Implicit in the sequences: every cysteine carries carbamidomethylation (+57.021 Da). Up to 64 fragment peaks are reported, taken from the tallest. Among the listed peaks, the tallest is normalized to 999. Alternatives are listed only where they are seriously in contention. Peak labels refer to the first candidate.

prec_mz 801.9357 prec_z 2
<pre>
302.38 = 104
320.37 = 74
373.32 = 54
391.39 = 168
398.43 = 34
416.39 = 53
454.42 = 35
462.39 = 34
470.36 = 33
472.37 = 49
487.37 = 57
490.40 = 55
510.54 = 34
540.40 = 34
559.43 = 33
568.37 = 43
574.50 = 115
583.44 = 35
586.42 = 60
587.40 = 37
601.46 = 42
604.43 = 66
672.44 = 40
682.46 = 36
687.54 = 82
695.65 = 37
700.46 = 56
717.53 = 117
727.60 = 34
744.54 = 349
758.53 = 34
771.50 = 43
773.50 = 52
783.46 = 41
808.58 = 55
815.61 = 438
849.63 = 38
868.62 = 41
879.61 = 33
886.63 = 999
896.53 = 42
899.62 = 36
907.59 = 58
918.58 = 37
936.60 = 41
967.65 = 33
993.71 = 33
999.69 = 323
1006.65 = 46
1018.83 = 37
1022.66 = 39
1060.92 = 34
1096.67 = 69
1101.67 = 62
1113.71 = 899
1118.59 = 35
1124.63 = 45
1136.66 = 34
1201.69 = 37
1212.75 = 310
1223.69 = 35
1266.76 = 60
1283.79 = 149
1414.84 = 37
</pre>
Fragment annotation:
- 416.39: y4
- 487.37: y5 +A
- 574.50: y6 +S
- 687.54: y7 +L
- 744.54: y8 +G
- 815.61: y9 +A
- 886.63: y10 +A
- 999.69: y11 +I
- 1113.71: y12 +N
- 1212.75: y13 +V
- 1414.84: y15 +MA
- 758.53: y16^2+ +T
- 320.37: b3 +STM
- 391.39: b4 +A
- 490.40: b5 +V
- 604.43: b6 +N
- 717.53: b7 +I
- 398.43: y4-H2O
- 470.36: y5-NH3
- 727.60: y8-NH3
- 868.62: y10-H2O
- 1096.67: y12-NH3
- 1266.76: y14-NH3
- 302.38: b3-H2O
- 373.32: b4-H2O
- 472.37: b5-H2O
- 586.42: b6-H2O
- 700.46: b7-NH3
- 771.50: b8-NH3
- 899.62: b10-NH3
- 462.39: a5
- 1283.79: y14 or b14-NH3
Top hit: STMAVNIAAGLSALGAR
Estimated confidence: 99%
PTMs: none
Formula: C67H119N21O22S
Calculated mass: 1601.8559 Da
Mass error: +0.6 ppm
Intensity explained: 80%
Backbone bonds with an ion: 13 of 16
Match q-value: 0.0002
Precursor neutral mass: 1601.857 Da
Residues the ladder does not order: L14-R17

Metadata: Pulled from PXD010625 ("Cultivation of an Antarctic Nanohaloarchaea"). Conditions of this sample: run type: fraction series; organism: Candidatus Nanohaloarchaeum antarcticus with Halorubrum lacusprofundi (enrichment co-culture); material: cells (whole cell protein extract); extract: SDS-PAGE gel slice, in-gel trypsin digest; fraction: gel slice below 52 kDa. Cleaved with trypsin. Measurements were performed with Orbitrap Fusion Lumos as the instrument. MS2 resolution: low (0.5 m/z tolerance).